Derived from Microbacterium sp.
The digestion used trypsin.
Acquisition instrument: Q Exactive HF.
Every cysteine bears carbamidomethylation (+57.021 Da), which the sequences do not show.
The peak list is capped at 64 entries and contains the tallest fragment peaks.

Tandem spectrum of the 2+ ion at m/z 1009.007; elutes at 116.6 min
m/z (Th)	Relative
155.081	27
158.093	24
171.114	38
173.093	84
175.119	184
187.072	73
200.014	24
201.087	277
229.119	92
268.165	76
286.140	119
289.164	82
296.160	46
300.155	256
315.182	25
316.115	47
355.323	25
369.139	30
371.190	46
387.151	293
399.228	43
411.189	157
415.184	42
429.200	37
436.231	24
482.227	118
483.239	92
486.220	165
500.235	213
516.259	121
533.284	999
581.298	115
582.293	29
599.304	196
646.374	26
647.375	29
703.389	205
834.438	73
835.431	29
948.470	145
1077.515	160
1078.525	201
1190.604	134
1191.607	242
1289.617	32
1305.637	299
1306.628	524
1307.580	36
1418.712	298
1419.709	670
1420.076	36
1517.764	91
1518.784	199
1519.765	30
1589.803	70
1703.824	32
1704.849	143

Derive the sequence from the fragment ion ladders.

The precursor, m/z 1009.007 with charge state 2+, has neutral mass 2015.999 Da.

For the y series, read from the C-terminus and start from water plus a proton (19.018):
y1 175.119: +156.101 = R
y2 289.164: +114.045 = N
y3 436.231: +147.067 = F
y4 533.284: +97.053 = P
y5 646.374: +113.090 = L/I
y6 703.389: +57.015 = G
y7 834.438: +131.049 = M
y8 948.470: +114.032 = N
y9 1077.515: +129.045 = E
y10 1190.604: +113.089 = L/I
y11 1305.637: +115.033 = D
y12 1418.712: +113.075 = L/I
y13 1517.764: +99.052 = V
How far from the last y ion to MH+? 499.24 = unidentified residues

Starting from a proton (1.007), the b series reads from the N-terminus:
b2 201.087: +200.080 = possibly A + E (order not shown)
b4 429.200: +228.113 = possibly D + L/I, or E + V, or M + P (order not shown)
b5 500.235: +71.035 = A
b6 599.304: +99.069 = V

Partial sequence: (200.080 Da)(228.113 Da)AVLDLENMGLPFNR. Any L could be I.

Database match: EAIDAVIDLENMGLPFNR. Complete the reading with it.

EA accounts for the 200.080 gap (calc. 200.080).
ID accounts for the 228.113 gap (calc. 228.111).
Peptide mass: 2015.999 Da (calculated).

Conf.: 0.99
Labelled peaks: 175.119 is y1, 289.164 is y2, 436.231 is y3, 533.284 is y4, 646.374 is y5, 703.389 is y6, 834.438 is y7, 948.470 is y8, 1077.515 is y9, 1190.604 is y10, 1305.637 is y11, 1418.712 is y12, 1517.764 is y13, 201.087 is b2, 429.200 is b4, 500.235 is b5, 599.304 is b6, 158.093 is y1-NH3, 516.259 is y4-NH3, 296.160 is b3-H2O, 411.189 is b4-H2O, 482.227 is b5-H2O, 581.298 is b6-H2O, 173.093 is a2, 171.114 is AV internal, 187.072 is DA internal, 229.119 is ID internal, 268.165 is GLP internal, 286.140 is DAV internal, 300.155 is AID internal, 1078.525 is y9+i